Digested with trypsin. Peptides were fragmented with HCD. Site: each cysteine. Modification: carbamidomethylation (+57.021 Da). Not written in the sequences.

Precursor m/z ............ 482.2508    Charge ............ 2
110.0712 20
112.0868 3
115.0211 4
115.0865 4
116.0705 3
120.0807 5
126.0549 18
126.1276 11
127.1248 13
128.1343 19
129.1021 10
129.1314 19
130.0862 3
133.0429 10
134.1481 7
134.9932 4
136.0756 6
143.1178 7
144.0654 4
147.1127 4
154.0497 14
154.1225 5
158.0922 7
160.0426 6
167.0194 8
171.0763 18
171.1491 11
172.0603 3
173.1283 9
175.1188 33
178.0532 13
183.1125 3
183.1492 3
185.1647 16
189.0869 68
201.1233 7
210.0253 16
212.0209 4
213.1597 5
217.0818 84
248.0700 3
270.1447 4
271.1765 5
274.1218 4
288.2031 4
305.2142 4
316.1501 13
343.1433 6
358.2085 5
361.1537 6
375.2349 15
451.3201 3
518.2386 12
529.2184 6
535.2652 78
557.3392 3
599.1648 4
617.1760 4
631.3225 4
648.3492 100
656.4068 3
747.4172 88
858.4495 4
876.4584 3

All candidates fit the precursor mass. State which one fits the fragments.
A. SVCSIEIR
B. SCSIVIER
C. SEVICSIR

C: SEVICSIR. Counting the matched b and y ions gives 3 for A, 3 for B and 9 for C.

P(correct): 99%
Ions assigned:
imm R-NH3	112.0868
imm C(cam)	133.0429
y(1)-NH3	158.0922
internal SI-CO	173.1283
y(1)	175.1188
internal SI-H2O	183.1125
internal VI-CO	185.1647
a(2)	189.0869
internal SI	201.1233
internal VI	213.1597
b(2)	217.0818
internal CS	248.0700
y(2)-NH3	271.1765
internal IC	274.1218
y(2)	288.2031
b(3)	316.1501
internal ICS-H2O	343.1433
y(3)-NH3	358.2085
internal ICS	361.1537
y(3)	375.2349
y(4)-NH3	518.2386
y(4)	535.2652
y(5)-NH3	631.3225
y(5)	648.3492
y(6)	747.4172
y(7)-H2O	858.4495
y(7)	876.4584